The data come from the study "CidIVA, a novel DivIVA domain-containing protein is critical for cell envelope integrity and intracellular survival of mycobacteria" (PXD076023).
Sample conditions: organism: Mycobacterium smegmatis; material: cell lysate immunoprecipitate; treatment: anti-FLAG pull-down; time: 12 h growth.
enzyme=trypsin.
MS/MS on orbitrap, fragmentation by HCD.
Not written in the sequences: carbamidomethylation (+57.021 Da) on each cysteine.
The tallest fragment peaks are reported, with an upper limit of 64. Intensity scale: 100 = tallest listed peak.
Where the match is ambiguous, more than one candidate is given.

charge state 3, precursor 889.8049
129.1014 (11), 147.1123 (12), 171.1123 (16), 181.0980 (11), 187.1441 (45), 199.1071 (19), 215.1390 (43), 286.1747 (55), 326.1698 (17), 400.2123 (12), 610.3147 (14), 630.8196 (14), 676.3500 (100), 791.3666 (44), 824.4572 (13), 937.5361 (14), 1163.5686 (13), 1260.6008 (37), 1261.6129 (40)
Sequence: TLAVNPEVLLLDEPTSALDPTTTEK (very likely)
Elemental formula: C117H195N27O43; Monoisotopic mass: 2666.3902 Da; Explained intensity: 81%; Backbone bonds with an ion: 9 of 24; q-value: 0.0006; Stretches of unproven order: T1-L2, V4-V8, L10-E13, T15-L18, P20-E24
Interpreted peaks: 129.10: y1-H2O | 147.11: y1 | 171.11: internal-AV | 181.10: internal-PT-H2O | 187.14: a2 | 199.11: internal-PT | 215.14: b2 | 286.17: b3 | 326.17: internal-PEV | 630.82: y12++ | 676.35: y6 | 791.37: y7 | 824.46: b8 | 937.54: b9 | 1163.57: y11